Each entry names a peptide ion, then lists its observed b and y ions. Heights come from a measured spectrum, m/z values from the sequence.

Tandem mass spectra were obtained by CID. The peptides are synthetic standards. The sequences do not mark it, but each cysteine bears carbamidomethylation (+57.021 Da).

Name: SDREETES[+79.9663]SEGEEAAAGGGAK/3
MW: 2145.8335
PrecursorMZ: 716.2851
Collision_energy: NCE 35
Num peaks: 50
218.150 3 y2
230.629 2 y6^2
244.609 4 b4^2
266.148 4 y7^2
275.171 7 y3
301.666 3 y8^2
309.130 2 b5^2
332.193 17 y4
359.167 4 b3
366.188 3 y9^2
389.214 89 y5
424.175 4 b7^2
430.709 4 y10^2
459.220 7 y11^2
460.251 79 y6
488.210 5 b4
507.674 8 b8^2
523.741 8 y12^2
531.289 100 y7
551.190 9 b9^2
567.257 15 y13^2
602.326 83 y8
615.712 20 b10^2
617.253 13 b5
644.222 55 b11^2
650.756 14 y14^2
731.368 50 y9
765.801 4 y16^2
773.265 31 b13^2
808.783 70 b14^2
830.323 33 y17^2
844.302 78 b15^2
847.343 2 b7
860.411 17 y10
879.821 77 b16^2
894.844 4 y18^2
908.331 27 b17^2
917.432 49 y11
936.842 9 b18^2
965.353 16 b19^2
972.895 2 y19^2
1000.871 46 b20^2
1014.341 8 b8
1030.408 14 y20^2
1046.475 7 y12
1101.373 7 b9
1133.507 2 y13
1230.416 8 b10
1287.437 3 b11
1416.480 2 b12

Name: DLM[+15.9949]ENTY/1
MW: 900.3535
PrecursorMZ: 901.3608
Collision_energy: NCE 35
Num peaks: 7
376.154 5 b3
505.196 12 b4
526.214 3 y4
619.239 20 b5
673.250 8 y5
720.287 100 b6
786.334 1 y6

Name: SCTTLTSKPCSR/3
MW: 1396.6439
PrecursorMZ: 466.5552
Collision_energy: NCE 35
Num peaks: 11
248.070 11 b2
324.168 1 y5^2
349.118 2 b3
367.684 3 y6^2
418.208 11 y7^2
440.216 2 b8^2
474.750 7 y8^2
519.234 5 y4
525.274 20 y9^2
575.798 100 y10^2
655.813 2 y11^2